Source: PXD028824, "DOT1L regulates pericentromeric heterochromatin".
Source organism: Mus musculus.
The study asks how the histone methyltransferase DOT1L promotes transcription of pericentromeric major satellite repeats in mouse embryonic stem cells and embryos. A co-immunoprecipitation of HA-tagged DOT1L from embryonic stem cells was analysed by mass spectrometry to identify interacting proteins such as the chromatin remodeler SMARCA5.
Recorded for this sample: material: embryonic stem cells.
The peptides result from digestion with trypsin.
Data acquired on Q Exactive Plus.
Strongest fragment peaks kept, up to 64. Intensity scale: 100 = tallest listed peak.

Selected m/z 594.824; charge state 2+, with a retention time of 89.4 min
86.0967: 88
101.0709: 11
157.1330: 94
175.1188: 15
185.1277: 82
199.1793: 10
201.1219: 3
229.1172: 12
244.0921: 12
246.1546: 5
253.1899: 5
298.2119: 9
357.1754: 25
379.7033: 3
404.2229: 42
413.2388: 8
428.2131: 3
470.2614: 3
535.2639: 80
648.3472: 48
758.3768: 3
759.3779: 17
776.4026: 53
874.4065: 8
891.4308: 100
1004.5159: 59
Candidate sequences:
- ALLDQLMGTAR: 99%
Elemental formula: C50H89N15O16S; Theoretical neutral mass: 1187.6332 Da; Bond coverage: 8 of 10; From protein: Putative RNA-binding protein Luc7-like 1 (Luc7l, Q9CYI4); Residues: 9-19; Neutral mass: 1187.633 Da
Fragment matches:
ion	m/z
immonium L/I	86.0967
immonium Q	101.0709
a2	157.1330
y1	175.1188
b2	185.1277
int. LD-CO	201.1219
int. LD	229.1172
int. DQ	244.0921
y2	246.1546
b3	298.2119
int. LDQ	357.1754
y7-H2O(2+)	379.7033
y4	404.2229
b4	413.2388
int. LLDQ	470.2614
y5	535.2639
y6	648.3472
y7-NH3	759.3779
y7	776.4026
y8-NH3	874.4065
y8	891.4308
y9	1004.5159